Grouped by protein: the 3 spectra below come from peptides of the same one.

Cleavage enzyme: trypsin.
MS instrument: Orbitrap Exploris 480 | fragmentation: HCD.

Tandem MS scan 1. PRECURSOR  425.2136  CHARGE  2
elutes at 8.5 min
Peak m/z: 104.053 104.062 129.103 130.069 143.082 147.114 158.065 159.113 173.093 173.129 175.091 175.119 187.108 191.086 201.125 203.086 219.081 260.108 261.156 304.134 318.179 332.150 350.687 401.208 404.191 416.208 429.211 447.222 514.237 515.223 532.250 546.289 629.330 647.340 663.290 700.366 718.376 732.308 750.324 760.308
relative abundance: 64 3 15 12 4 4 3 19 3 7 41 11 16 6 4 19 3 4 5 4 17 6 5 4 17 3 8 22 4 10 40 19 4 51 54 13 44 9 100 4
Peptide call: MATVEGNK 99%
Matched peaks: immonium M 104.053, y1-H2O 129.103, y1 147.114, internal AT 173.093, internal TV-CO 173.129, a2 175.091, internal TV 201.125, b2 203.086, y2 261.156, b3 304.134, y3 318.179, y7-H2O^2 350.687, internal ATVE 401.208, prec-H2O^2 416.208, y4-H2O 429.211, y4 447.222, b5-H2O 514.237, b5 532.250, y5 546.289, y6-H2O 629.330, y6 647.340, y7-H2O 700.366, y7 718.376

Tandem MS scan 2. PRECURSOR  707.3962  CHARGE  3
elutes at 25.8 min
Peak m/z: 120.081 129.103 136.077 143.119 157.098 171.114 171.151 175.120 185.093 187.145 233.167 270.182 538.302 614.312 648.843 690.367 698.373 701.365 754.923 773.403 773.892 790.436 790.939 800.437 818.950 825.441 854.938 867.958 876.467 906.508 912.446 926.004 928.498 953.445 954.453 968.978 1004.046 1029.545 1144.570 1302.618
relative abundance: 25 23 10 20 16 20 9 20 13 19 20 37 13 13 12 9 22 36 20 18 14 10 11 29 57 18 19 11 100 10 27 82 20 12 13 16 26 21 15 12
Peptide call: LGVVDGALVTVRN[Deamidated]GSHAGQIR 95%
Matched peaks: internal GV-CO 129.103, a2 143.119, internal GV 157.098, b2 171.114, y1 175.120, b3 270.182, y12^2 648.843, y13^2 698.373, y14^2 754.923, y15^2 790.436, y15^2 M+1 790.939, y16^2 818.950, y8 825.441, y17-NH3^2 867.958, y17^2 876.467, y18^2 926.004, y20^2 1004.046

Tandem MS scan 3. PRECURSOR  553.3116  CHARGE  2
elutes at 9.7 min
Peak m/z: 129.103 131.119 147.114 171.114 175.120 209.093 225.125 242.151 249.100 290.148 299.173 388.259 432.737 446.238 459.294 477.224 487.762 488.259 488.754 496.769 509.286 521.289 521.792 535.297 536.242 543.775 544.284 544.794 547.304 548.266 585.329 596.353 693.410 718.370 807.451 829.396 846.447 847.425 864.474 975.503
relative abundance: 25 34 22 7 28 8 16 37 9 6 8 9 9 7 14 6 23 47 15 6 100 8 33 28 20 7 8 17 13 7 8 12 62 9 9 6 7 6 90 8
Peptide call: LQGNPHAAGIK 99%
Matched peaks: y1-H2O 129.103, y1 147.114, internal GI 171.114, b2-NH3 225.125, b2 242.151, b3 299.173, y4 388.259, y9^2 432.737, y5 459.294, y10-NH3^2 488.259, y10^2 496.769, prec-NH3^2 544.794, internal PHAAGI 547.304, y6 596.353, y7 693.410, b7 718.370, y8 807.451, b9-NH3 829.396, y9 864.474, y10-NH3 975.503

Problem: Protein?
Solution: Thiosulfate reductase (C3Y92_16355, A0A4P6HN92, Solidesulfovibrio carbinolicus).

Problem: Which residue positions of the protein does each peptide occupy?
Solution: MATVEGNK (20-27), LQGNPHAAGIK (31-41), LGVVDGALVTVRNGSHAGQIR (610-630).

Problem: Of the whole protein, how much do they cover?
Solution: They cover 40 of 695 residues (6%).